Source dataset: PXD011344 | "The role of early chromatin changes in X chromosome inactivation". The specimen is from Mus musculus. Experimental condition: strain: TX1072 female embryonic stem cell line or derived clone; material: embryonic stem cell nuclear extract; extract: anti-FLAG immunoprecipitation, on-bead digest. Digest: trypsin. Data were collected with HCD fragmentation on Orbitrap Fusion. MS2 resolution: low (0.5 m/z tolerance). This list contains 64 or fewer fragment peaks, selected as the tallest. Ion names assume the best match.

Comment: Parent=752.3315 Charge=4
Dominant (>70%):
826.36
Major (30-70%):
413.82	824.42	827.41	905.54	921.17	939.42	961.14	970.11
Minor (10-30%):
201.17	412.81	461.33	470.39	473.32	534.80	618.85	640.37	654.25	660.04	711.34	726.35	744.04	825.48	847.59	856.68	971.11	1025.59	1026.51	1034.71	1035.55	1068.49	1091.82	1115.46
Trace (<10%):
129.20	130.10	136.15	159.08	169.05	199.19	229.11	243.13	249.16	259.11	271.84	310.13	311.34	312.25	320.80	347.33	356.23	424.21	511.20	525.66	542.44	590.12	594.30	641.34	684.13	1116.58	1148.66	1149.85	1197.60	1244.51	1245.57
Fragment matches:
| m/z | ion |
|---|---|
| 473.32 | y4 |
| 640.37 | y5 +S[Phospho] |
| 824.42 | y7 +PS |
| 412.81 | y7 2+ |
| 905.54 | y15 2+ |
| 970.11 | y16 2+ +E |
| 1034.71 | y17 2+ +E |
| 1148.66 | y19 2+ +DL |
| 310.13 | b3 +TAH |
| 424.21 | b4 +N |
| 511.20 | b5 +S |
| 711.34 | b7 +EA |
| 356.23 | b7 2+ |
| 826.36 | b8 +D |
| 413.82 | b8 2+ |
| 939.42 | b9 +L |
| 470.39 | b9 2+ |
| 1068.49 | b10 +E |
| 534.80 | b10 2+ |
| 1197.60 | b11 +E |
| 1091.82 | b19 2+ |
| 129.20 | y1-H2O |
| 542.44 | y5-H3PO4 |
| 271.84 | y5-H3PO4 2+ |
| 726.35 | y7-H3PO4 |
| 856.68 | y15-H3PO4 2+ |
| 921.17 | y16-H3PO4 2+ |
| 961.14 | y16-H2O 2+ |
| 1025.59 | y17-H2O 2+ |
| 641.34 | y5 isotope |
| 825.48 | y7 isotope |
| 827.41 | b8 isotope |
Likeliest peptide: TAHNSEADLEESFNEHELEPSS[Phospho]PKTK
Estimated confidence: 0.85
Could also be: TAHNSEADLEESFNEHELEPS[Phospho]SPKTK - 0.10
The site of the modification is ambiguous.
Mods: phosphorylation on S22
Chemical formula: C123H189N34O52P
Theoretical neutral mass: 3005.2928 Da
Residues whose order the peaks leave open: T1-H3, E6-A7, S12-E19, P20-S21, P23-K26